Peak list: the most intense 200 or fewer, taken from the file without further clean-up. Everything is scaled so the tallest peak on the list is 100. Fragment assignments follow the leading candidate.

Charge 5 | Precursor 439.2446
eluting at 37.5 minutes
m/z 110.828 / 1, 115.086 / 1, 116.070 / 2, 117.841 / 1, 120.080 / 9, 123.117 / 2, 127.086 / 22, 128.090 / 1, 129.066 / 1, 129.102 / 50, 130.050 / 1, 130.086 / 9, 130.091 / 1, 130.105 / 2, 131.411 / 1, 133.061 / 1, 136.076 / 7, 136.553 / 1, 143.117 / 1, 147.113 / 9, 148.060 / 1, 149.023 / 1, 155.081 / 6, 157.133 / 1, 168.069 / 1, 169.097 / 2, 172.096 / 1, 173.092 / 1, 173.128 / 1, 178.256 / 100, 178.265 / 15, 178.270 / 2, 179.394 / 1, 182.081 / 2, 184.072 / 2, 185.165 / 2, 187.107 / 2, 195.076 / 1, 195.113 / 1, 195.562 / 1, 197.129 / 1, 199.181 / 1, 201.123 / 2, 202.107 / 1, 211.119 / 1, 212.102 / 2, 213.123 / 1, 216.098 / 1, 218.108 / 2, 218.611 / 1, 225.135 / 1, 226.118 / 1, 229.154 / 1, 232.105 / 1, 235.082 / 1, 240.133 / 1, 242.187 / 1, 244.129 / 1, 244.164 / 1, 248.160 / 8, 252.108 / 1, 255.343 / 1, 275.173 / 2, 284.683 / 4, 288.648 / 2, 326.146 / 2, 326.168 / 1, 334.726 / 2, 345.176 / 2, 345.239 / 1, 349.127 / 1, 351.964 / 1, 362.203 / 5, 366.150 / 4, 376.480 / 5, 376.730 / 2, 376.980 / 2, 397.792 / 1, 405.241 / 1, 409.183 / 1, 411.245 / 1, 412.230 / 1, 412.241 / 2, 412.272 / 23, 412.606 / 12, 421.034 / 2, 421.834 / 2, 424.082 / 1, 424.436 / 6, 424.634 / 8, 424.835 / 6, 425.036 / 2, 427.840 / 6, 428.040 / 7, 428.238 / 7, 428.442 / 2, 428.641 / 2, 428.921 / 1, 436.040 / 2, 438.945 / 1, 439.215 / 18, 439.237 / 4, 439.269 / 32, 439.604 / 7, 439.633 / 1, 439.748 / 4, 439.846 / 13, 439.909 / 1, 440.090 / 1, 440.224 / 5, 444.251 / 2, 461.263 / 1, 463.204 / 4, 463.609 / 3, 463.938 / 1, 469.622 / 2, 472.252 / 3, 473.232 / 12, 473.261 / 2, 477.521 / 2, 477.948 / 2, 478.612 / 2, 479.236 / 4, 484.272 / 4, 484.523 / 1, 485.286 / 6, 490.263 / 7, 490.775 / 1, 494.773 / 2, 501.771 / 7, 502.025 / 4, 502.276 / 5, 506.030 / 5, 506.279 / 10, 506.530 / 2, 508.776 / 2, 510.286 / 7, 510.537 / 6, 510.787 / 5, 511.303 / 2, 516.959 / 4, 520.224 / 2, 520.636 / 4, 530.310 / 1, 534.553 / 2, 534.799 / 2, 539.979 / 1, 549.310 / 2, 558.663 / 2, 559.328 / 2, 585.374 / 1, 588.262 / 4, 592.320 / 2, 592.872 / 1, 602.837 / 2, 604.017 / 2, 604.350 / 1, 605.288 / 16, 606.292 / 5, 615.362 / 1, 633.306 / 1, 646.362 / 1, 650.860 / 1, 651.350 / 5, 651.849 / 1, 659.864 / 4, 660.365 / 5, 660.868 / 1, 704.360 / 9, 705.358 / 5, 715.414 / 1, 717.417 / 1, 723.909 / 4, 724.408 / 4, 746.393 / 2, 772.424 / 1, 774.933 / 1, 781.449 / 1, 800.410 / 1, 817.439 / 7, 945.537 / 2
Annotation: y(2)-NH3++ 116.070; a(2) 127.086; a(2) isotope 128.090; y(1)-H2O 129.102; y(1)-NH3 130.086; y(1) 147.113; b(2) 155.081; y(3)-NH3++ 173.092; y(2) 248.160; int(PNN) 326.146; y(3)-NH3 345.176; y(3) 362.203; int(NNH) 366.150; y(18)^5 427.840; y(18)^5 isotope 428.040; y(18)^5 2nd isotope 428.238; y(18)^5 3rd isotope 428.442; int(PNNH) 463.204; y(4)-H2O 472.252; y(4)-NH3 473.232; int(NNHL) 479.236; y(4) 490.263; b(9)++ 494.773; int(KNMK) 502.276; b(5) 520.224; y(13)+++ 520.636; y(5)-NH3 588.262; y(10)++ 602.837; y(15)+++ 604.017; y(15)+++ isotope 604.350; y(5) 605.288; y(5) isotope 606.292; b(6) 633.306; y(11)-H2O++ 650.860; y(11)-NH3++ 651.350; y(11)-NH3++ isotope 651.849; y(11)++ 659.864; y(11)++ isotope 660.365; y(11)++ 2nd isotope 660.868; y(6) 704.360; y(6) isotope 705.358; y(12)++ 723.909; y(12)++ isotope 724.408; b(7) 746.393; y(7)-NH3 800.410; y(7) 817.439; y(8) 945.537
Interpretation: GPNNHLLKNMKKIVDQNTK
Posterior probability: 99%
Molecular formula: C94H162N30O28S | Error: -1.3 ppm | Bond coverage: 16 of 18 | Protein: Carboxypeptidase E (CPE, P16870) | Neutral mass: 2191.187 Da

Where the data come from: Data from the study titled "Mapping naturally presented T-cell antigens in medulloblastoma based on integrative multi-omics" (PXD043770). Sample: Homo sapiens. Sample details: material: brain tumor tissue; clinical group: medulloblastoma; extract: HLA class II immunoprecipitation (Tü39 and L243). The analysis was done without digesting the sample with a protease. Measured on Orbitrap Fusion Lumos (HCD).